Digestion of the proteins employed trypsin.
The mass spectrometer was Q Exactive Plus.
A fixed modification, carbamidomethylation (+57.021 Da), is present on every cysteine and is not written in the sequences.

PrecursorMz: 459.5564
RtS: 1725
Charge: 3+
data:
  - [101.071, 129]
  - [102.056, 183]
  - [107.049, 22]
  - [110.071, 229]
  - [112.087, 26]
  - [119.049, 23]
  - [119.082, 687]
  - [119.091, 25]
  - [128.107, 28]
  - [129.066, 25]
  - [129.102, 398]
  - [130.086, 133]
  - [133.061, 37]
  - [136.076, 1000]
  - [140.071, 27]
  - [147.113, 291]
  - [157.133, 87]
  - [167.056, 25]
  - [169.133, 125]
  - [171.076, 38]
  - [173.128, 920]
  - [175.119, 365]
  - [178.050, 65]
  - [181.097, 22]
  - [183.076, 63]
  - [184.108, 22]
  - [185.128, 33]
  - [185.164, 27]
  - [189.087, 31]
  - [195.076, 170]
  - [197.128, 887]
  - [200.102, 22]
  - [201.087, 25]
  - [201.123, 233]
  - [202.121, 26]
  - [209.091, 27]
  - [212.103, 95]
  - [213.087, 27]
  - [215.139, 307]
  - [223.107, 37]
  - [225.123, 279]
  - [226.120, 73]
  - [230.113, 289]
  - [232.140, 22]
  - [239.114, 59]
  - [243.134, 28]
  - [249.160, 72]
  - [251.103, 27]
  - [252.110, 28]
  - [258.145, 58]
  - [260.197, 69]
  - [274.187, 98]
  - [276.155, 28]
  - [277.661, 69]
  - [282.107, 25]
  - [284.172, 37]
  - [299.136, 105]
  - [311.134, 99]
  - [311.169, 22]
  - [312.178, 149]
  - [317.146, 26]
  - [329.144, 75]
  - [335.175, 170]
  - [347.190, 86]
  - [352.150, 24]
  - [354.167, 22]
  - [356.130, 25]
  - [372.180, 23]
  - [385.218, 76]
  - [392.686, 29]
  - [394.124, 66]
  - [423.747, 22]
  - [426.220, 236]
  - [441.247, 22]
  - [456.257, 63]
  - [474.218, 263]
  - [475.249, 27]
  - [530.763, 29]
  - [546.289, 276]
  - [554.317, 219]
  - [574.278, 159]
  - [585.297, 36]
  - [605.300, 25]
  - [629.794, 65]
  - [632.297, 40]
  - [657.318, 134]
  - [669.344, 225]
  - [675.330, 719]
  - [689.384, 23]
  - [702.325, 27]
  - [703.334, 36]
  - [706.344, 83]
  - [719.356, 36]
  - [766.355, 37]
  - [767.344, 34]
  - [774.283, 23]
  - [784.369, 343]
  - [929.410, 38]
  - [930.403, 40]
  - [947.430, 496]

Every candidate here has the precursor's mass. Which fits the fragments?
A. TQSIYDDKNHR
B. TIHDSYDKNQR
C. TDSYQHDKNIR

Choice A, TQSIYDDKNHR. Ion matches (b and y): 15 for A, 2 for B and 1 for C.

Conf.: 99%
Assigned peaks: y1 = 175.119; y2 = 312.178; y3 = 426.220; y4 = 554.317; y4++ = 277.661; y5 = 669.344; y5++ = 335.175; y6 = 784.369; y6++ = 392.686; y7 = 947.430; y7++ = 474.218; y8++ = 530.763; y9++ = 574.278; b2 = 230.113; b3 = 317.146; y6-H2O = 766.355; y6-NH3 = 767.344; y7-NH3 = 930.403; y10-NH3++ = 629.794; b2-H2O = 212.103; b2-NH3 = 213.087; b3-H2O = 299.136; a2 = 202.121; int(YDD) = 394.124; imm Q = 101.071; imm H = 110.071; imm R-NH3 = 112.087; imm Y = 136.076